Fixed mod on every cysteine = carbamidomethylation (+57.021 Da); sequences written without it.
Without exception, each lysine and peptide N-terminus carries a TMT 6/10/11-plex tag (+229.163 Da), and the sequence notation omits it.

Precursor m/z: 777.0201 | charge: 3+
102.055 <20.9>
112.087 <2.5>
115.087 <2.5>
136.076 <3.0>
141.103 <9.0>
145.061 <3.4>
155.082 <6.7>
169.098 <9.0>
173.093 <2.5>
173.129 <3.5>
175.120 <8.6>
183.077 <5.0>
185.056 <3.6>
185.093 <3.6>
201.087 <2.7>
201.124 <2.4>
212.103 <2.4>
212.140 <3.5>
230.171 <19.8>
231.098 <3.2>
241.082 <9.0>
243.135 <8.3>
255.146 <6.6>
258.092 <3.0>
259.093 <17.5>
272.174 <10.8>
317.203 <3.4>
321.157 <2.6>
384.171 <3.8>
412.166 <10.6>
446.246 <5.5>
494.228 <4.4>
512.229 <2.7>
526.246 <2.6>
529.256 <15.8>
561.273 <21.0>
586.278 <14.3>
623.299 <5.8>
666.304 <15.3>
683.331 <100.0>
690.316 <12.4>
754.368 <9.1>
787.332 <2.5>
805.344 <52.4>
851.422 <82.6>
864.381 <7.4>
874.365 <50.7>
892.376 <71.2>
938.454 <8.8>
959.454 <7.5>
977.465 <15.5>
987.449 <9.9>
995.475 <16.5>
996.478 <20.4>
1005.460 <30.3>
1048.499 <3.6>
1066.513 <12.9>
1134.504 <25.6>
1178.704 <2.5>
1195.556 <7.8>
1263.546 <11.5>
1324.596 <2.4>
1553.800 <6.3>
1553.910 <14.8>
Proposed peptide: SEDEDSLEEAGSPAPGPCPR
Est. probability: 99%
Formula: C92[13C]4H150N25[15N]O39S
Calculated mass: 2328.0379 Da
Error: +0.3 ppm
Matched intensity: 92%
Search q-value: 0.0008
Taxon: Homo sapiens
Observed mass: 2328.038 Da
Order taken from the database: P17-C18
Annotated peaks: y1+ = 175.120 | y2+ = 272.174 | y4+ = 529.256 | y5+ = 586.278 | y6+ = 683.331 | y7+ = 754.368 | y8+ = 851.422 | y9+ = 938.454 | y10+ = 995.475 | y11+ = 1066.513 | y12+ = 1195.556 | y13+ = 1324.596 | b1+ = 317.203 | b2+ = 446.246 | b3+ = 561.273 | b4+ = 690.316 | b5+ = 805.344 | b6+ = 892.376 | b7+ = 1005.460 | b8+ = 1134.504 | b9+ = 1263.546 | y2-NH3+ = 255.146 | y4-NH3+ = 512.229 | y6-NH3+ = 666.304 | y10-H2O+ = 977.465 | y11-H2O+ = 1048.499 | b5-H2O+ = 787.332 | b6-H2O+ = 874.365 | b7-H2O+ = 987.449 | a6+ = 864.381 | int. PA-CO = 141.103 | int. GS = 145.061 | int. PG = 155.082 | int. PA = 169.098 | int. EA-CO = 173.093 | int. SL-CO = 173.129 | int. EA-H2O = 183.077 | int. SP = 185.093 | int. EA = 201.087 | int. SL = 201.124 | int. EE-CO = 231.098 | int. EE-H2O = 241.082 | int. LE = 243.135 | int. PC = 258.092 | int. EE = 259.093 | int. PGPC = 412.166 | immonium E = 102.055 | immonium R-NH3 = 112.087 | whole tag = 230.171 | y10+ M+1 = 996.478

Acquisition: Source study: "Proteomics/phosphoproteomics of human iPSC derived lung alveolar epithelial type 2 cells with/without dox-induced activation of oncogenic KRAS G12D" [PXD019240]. Sample species: Homo sapiens. Recorded for this sample: strain: iPSC line with NKX2-1 GFP and SFTPC tdTomato reporters; material: iPSC-derived alveolar epithelial type 2 cells; genotype: doxycycline-inducible KRAS G12D in AAVS1; extract: whole proteome; tmt mix: doxycycline vs vehicle. Protease for the digest: trypsin. The experiment used Q Exactive HF-X as its mass spectrometer. The peak lists were processed by MaxQuant, which moves fragments of known charge to their 1+ m/z.